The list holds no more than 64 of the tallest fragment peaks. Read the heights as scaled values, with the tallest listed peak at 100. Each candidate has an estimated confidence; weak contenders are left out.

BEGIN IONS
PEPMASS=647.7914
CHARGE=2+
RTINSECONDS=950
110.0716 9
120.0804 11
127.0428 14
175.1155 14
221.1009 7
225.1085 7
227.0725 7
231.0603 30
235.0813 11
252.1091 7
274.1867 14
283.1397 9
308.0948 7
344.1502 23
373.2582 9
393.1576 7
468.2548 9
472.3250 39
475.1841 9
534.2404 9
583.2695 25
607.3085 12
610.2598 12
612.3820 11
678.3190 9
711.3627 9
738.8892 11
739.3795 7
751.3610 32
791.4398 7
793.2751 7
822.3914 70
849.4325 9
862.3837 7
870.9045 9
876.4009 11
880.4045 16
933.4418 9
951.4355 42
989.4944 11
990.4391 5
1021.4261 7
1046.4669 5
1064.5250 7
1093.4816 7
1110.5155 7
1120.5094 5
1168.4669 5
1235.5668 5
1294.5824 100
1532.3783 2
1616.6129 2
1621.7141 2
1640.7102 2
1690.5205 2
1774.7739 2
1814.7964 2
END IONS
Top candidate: DDIAC[Glutathione]VVVR, weak; DDLAC[Glutathione]VVVR, weak
Measured neutral mass: 1293.568 Da
Explained peaks for the leading candidate:
175.1155	y1+
274.1867	y2+
373.2582	y3+
472.3250	y4+
880.4045	y5+
951.4355	y6+
1064.5250	y7+
231.0603	b2+
344.1502	b3+
1294.5824	p+

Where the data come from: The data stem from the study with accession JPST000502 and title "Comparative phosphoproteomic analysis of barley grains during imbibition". The sample: organism: Hordeum vulgare; strain: Golden Promise; material: embryo; extract: phosphopeptide enrichment (HAMMOC, titania). Digestion was done with trypsin. Mass spectrometer used: TripleTOF 5600.